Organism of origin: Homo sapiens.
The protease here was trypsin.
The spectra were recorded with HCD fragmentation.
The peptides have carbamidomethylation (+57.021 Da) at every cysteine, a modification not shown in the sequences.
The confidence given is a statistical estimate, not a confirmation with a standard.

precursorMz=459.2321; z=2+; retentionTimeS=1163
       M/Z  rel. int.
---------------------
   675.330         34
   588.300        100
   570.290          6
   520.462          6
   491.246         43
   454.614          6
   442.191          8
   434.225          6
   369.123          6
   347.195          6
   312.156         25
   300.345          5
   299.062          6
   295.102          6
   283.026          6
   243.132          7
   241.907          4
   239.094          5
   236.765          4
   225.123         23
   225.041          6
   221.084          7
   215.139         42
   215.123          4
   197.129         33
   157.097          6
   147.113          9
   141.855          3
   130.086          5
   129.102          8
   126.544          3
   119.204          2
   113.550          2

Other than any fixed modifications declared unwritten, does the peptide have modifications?
Yes, as follows: deamidation on Q8.

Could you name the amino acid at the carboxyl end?
Lysine (K)

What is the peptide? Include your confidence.
ELSPGSAQ(+0.98)K
Estimated confidence: confident, 99%

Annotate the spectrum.
- y1, 147.113
- y3, 347.195
- y4, 434.225
- y5, 491.246
- y6, 588.300
- y7, 675.330
- b2, 243.132
- y1-H2O, 129.102
- y1-NH3, 130.086
- y6-H2O, 570.290
- b2-H2O, 225.123
- b3-H2O, 312.156
- a2, 215.139
- int PGSAQ(+0.98), 442.191

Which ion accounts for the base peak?
m/z 588.300 represents y6, namely the last 6 residues (PGSAQK), charge 1+.

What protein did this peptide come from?
Rho GTPase-activating protein 44 (ARHGAP44, Q17R89), residues 594 to 602.

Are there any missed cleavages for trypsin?
No.